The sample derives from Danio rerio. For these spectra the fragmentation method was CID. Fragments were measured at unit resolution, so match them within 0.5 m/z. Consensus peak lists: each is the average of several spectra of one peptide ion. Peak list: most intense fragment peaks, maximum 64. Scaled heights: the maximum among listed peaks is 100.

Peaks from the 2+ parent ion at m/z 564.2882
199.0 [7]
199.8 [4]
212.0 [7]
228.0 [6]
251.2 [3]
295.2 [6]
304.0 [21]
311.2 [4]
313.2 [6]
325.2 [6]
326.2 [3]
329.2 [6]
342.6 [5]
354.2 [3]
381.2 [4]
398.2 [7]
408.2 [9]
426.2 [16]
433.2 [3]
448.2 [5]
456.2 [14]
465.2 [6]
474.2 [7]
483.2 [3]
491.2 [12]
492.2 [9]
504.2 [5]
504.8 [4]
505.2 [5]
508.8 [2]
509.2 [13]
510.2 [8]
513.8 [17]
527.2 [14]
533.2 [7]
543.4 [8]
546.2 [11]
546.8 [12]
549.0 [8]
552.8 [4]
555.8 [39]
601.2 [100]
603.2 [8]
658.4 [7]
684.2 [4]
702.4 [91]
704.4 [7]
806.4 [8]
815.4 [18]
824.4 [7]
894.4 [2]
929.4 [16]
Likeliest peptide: TPNLTPAEER
Conf.: 0.99
Mods: none | Molecular formula: C47H78N14O18
Assignments:
b2+	199.0
b3-H2O+	295.2
y2+	304.0
b3+	313.2
a4+	398.2
b4-H2O+	408.2
b4+	426.2
y3+	433.2
y8-H2O++	456.2
y8++	465.2
y4+	504.2
b5-H2O+	509.2
y9++	513.8
b5+	527.2
y5+	601.2
y6-H2O+	684.2
y6+	702.4
b8-H2O+	806.4
y7+	815.4
b8+	824.4
y8+	929.4